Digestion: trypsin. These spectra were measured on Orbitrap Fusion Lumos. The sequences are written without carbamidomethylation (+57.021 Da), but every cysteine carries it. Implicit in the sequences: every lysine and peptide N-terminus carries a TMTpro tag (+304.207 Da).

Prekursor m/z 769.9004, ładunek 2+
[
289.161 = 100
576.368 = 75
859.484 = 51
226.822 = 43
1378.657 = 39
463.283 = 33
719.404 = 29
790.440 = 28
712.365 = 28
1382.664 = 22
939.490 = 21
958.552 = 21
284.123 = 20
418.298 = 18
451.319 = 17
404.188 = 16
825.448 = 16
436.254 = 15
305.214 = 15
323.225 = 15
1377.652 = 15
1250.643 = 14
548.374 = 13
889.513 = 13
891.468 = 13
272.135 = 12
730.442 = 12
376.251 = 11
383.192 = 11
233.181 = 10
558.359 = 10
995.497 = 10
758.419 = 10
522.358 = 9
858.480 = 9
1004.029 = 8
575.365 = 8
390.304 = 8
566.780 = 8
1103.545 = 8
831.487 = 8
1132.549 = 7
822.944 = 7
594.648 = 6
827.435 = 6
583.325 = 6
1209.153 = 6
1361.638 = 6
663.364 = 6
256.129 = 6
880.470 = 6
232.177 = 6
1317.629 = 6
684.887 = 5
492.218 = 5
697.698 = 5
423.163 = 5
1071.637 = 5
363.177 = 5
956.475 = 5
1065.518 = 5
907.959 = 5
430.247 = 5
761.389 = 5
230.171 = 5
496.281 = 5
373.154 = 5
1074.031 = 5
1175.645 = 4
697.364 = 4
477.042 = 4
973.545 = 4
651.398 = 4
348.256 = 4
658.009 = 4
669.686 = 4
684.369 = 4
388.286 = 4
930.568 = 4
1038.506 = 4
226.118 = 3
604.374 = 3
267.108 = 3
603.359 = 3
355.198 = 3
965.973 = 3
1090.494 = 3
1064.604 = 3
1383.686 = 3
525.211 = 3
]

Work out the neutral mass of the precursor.
Evaluating 2 × (m/z − 1.00728) gives 1537.786 Da.

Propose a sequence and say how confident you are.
{"MFEINPVN[Deamidated]NR": 0.99}

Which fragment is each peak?
272.135 -> y2-NH3, 289.161 -> y2, 305.214 -> cleaved tag, 404.188 -> y3, 436.254 -> b1, 583.325 -> b2, 684.369 -> a3, 712.365 -> b3, 761.389 -> p-NH3²⁺, 825.448 -> b4, 827.435 -> y7, 939.490 -> b5, 956.475 -> y8, 1103.545 -> y9, 1250.643 -> b8

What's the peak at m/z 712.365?
It is b3 at m/z 712.365: the first 3 residues (MFE), charge 1+.

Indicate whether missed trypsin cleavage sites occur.
No, none.

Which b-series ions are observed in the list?
b1, b2, b3, b4, b5 and b8.

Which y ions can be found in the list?
y2, y3, y7, y8 and y9.